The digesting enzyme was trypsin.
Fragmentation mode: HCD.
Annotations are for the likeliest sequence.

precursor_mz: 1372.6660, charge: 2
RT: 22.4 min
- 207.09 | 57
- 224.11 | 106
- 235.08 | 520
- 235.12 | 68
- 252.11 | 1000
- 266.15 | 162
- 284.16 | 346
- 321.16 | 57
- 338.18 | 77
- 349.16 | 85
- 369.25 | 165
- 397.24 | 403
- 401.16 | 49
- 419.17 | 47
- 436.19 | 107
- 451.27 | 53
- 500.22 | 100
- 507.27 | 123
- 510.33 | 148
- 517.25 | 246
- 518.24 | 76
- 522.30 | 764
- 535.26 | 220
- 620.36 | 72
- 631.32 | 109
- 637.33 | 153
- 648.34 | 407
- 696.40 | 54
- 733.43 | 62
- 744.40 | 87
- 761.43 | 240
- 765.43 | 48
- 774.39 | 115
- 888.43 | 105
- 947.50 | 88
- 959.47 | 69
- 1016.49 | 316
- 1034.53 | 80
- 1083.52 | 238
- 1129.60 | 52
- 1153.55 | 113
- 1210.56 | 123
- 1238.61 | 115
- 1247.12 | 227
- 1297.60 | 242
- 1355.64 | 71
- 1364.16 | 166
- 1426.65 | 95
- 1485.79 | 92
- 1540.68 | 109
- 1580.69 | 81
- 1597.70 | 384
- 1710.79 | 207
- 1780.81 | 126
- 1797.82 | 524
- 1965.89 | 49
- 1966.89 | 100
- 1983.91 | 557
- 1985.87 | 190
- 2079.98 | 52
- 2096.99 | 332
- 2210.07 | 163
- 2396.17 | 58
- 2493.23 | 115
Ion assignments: 338.18 [y2], 451.27 [y3], 522.30 [y4], 637.33 [y5], 774.39 [y6], 888.43 [y7], 959.47 [y8], 1016.49 [y9], 1153.55 [y10], 1210.56 [y11], 1297.60 [y12], 1426.65 [y13], 1540.68 [y14], 1597.70 [y15], 1710.79 [y16], 1797.82 [y17], 1983.91 [y18], 2096.99 [y19], 2210.07 [y20], 2396.17 [y22], 2493.23 [y23], 1247.12 [y23^2], 252.11 [b2], 349.16 [b3], 436.19 [b4], 535.26 [b5], 648.34 [b6], 761.43 [b7], 947.50 [b8], 1034.53 [b9], 321.16 [y2-17], 1580.69 [y15-17], 1780.81 [y17-17], 1965.89 [y18-18], 1966.89 [y18-17], 2079.98 [y19-17], 1238.61 [y23-17^2], 235.08 [b2-17], 419.17 [b4-17], 517.25 [b5-18], 631.32 [b6-17], 744.40 [b7-17], 1129.60 [b10-18], 224.11 [a2], 507.27 [a5], 733.43 [a7], 1364.16 [prec-17^2], 235.12 [int HP], 266.15 [int PSV-18], 284.16 [int PSV], 397.24 [int PSVI], 510.33 [int PSVII], 696.40 [int PSVIIW]
Assignment: NHPSVIIWSLGNESGHGANHDALYR (prob. 99%)
Molecular formula: C120H178N38O37
Mass error: -1.5 ppm
Matched intensity: 90%
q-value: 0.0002
Precursor neutral mass: 2743.317 Da
Order not shown by the fragments: N1-H2, Y24-R25